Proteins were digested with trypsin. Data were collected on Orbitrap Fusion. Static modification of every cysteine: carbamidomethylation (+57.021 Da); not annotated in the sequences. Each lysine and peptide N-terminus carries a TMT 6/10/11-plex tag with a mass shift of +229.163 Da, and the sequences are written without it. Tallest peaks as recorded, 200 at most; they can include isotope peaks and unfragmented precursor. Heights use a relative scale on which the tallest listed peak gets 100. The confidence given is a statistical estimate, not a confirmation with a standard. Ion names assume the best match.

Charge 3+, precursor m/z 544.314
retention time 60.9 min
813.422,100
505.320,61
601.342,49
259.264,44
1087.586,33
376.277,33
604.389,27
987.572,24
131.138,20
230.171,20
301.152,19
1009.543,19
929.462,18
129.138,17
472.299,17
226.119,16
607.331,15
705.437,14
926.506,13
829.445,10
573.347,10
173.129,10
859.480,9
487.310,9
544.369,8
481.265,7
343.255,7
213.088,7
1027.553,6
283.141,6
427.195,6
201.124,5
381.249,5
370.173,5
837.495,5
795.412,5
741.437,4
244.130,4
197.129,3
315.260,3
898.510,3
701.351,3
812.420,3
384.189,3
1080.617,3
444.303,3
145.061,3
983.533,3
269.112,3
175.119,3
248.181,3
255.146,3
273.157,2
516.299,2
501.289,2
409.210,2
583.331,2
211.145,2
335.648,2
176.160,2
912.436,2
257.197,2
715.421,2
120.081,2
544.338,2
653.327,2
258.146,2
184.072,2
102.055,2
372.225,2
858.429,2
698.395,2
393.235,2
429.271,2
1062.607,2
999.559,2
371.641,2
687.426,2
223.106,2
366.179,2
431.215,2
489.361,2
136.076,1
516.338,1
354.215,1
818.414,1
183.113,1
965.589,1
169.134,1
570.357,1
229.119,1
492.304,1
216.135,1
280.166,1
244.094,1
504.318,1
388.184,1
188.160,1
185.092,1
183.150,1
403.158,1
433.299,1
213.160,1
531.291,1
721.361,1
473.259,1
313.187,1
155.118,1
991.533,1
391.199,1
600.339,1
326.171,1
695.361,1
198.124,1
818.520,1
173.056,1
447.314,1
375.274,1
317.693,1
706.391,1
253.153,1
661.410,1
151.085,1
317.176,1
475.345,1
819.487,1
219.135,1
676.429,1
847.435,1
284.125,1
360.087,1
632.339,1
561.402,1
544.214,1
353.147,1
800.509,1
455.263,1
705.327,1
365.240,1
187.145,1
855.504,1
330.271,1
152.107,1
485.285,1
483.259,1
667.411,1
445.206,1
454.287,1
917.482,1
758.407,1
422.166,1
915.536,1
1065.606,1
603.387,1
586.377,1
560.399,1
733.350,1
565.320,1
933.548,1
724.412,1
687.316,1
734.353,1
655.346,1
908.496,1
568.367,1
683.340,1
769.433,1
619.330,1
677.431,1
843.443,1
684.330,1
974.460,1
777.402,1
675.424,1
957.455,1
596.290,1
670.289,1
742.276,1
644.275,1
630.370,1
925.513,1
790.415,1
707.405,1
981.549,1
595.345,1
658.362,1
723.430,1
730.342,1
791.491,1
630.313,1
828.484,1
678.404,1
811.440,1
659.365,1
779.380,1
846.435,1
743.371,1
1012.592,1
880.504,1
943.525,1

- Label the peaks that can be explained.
  376.277 is y1 +K | 505.320 is y2 +E | 604.389 is y3 +V | 705.437 is y4 +T | 818.520 is y5 +L | 933.548 is y6 +D | 343.255 is b1 +L | 472.299 is b2 +E | 601.342 is b3 +E | 698.395 is b4 +P | 813.422 is b5 +D | 926.506 is b6 +L | 1027.553 is b7 +T | 487.310 is y2-H2O | 586.377 is y3-H2O | 687.426 is y4-H2O | 800.509 is y5-H2O | 915.536 is y6-H2O | 1012.592 is y7-H2O | 454.287 is b2-H2O | 583.331 is b3-H2O | 795.412 is b5-H2O | 908.496 is b6-H2O | 1009.543 is b7-H2O | 315.260 is a1 | 444.303 is a2 | 573.347 is a3 | 898.510 is a6 | 999.559 is a7 | 173.129 is int(TV-CO) | 183.113 is int(TV-H2O) | 185.092 is int(PD-CO) | 201.124 is int(TV) | 213.088 is int(PD) | 229.119 is int(DL) | 326.171 is int(PDL) | 102.055 is immonium E | 230.171 is intact tag | 129.138 is reporter ion | 131.138 is reporter ion

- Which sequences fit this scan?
  LEEPDLTVEK - confident